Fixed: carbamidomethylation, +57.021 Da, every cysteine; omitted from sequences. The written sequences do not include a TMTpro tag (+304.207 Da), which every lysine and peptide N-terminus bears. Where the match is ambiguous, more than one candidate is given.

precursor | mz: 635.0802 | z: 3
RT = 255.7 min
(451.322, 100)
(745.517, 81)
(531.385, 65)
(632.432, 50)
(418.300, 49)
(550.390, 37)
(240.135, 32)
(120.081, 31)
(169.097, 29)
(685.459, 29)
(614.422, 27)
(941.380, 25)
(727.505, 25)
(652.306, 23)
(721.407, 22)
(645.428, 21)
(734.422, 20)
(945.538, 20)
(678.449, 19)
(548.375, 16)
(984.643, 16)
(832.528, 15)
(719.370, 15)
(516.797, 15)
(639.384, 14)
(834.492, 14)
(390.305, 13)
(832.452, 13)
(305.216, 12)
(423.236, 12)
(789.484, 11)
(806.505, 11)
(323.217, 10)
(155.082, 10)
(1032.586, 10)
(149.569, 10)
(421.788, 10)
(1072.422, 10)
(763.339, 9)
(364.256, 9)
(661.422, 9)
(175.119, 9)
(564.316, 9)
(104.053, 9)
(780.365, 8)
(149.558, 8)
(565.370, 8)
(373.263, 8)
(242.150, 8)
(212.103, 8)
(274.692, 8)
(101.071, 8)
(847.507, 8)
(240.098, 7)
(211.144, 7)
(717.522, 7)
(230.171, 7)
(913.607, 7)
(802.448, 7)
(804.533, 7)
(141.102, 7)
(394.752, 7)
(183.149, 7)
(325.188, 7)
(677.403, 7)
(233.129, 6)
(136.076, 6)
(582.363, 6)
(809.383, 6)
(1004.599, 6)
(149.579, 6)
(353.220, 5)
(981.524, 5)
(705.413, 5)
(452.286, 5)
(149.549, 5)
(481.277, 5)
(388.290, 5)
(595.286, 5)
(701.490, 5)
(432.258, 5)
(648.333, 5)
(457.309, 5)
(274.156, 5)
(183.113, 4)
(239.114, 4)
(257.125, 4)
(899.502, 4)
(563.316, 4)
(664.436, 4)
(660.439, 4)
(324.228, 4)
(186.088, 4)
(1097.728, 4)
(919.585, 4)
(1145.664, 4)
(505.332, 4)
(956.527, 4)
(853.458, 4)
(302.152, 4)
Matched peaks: imm. Q 101.071; PA-CO internal 141.102; PA internal 169.097; IP-CO internal 183.149; IP internal 211.144; PAA internal 240.135; LQ internal 242.150; QQ internal 257.125; tag ion 305.216; IPAA internal 353.220; a1 390.305; b1 418.300; y1 451.322; PAALQ internal 481.277; b2 531.385; y2 550.390; b3-H2O 614.422; b3 632.432; y3-H2O 660.439; y3-NH3 661.422; y3 678.449; a4 717.522; b4-H2O 727.505; b4 745.517; y4-NH3 789.484; y4 806.505; b6 913.607; y5 919.585; b7 984.643; b8 1097.728
Best hit: IITIPAALQQVK (prob. 99%)
Mods: only the fixed ones; Molecular formula: C76[13C]14H157N17[15N]4O22; Calculated monoisotopic mass: 1902.2163 Da; Intensity explained: 50%; Backbone bonds with an ion: 10 of 11; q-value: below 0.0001; From protein: DNA polymerase epsilon catalytic subunit A (Pole, Q9WVF7); Organism: Mus musculus; Observed mass: 1902.219 Da; Order taken from the database: P5-A6

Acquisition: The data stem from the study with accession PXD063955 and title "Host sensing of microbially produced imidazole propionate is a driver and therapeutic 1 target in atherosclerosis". Sample from Mus musculus. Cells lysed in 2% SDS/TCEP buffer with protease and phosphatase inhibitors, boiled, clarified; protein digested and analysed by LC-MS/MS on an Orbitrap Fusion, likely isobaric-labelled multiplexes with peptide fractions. Protein cleavage by trypsin. Spectra were recorded on Orbitrap Fusion using HCD fragmentation.